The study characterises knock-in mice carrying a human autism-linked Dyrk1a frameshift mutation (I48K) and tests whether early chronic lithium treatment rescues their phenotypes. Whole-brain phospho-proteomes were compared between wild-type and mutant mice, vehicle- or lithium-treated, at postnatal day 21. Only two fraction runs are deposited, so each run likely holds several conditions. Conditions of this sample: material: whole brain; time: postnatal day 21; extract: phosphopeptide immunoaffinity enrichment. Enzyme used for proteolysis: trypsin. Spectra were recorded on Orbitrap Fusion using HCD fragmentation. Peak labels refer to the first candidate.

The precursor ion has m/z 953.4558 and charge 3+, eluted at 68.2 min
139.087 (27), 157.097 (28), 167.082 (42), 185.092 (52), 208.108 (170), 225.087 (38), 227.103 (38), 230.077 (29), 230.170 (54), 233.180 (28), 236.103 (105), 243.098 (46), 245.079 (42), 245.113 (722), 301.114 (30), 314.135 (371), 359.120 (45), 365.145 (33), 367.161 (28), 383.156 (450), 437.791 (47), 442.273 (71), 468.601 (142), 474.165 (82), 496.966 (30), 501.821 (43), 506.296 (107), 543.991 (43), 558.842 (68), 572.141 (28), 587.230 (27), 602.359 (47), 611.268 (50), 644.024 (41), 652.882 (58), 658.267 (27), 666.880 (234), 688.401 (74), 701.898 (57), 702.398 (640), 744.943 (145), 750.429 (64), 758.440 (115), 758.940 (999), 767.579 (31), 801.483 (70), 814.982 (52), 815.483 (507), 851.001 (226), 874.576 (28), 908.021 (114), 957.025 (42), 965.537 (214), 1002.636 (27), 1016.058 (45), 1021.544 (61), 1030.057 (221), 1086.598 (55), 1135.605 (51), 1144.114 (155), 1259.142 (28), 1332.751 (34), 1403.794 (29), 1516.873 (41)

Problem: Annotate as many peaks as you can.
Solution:
* 245.11 = y2
* 572.14 = y4
* 442.27 = b1
* 874.58 = b2
* 437.79 = b2++
* 1002.64 = b3
* 501.82 = b3++
* 558.84 = b4++
* 602.36 = b5++
* 1332.75 = b6
* 666.88 = b6++
* 1403.79 = b7
* 702.40 = b7++
* 1516.87 = b8
* 758.94 = b8++
* 815.48 = b9++
* 851.00 = b10++
* 908.02 = b11++
* 965.54 = b12++
* 1030.06 = b13++
* 1086.60 = b14++
* 1144.11 = b15++
* 227.10 = y2-H2O
* 314.14 = y3-H3PO4
* 474.17 = y4-H3PO4
* 750.43 = b8-NH3++
* 957.03 = b12-NH3++
* 1021.54 = b13-NH3++
* 1135.61 = b15-NH3++
* 230.08 = internal ND
* 245.08 = internal DE
* 301.11 = internal AND
* 359.12 = internal NDE

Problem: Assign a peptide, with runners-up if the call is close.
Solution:
#1 (+304.21)-HK(+304.21)QNSEALIANDELDC(+57.02)S(+79.97)PE, probability 99%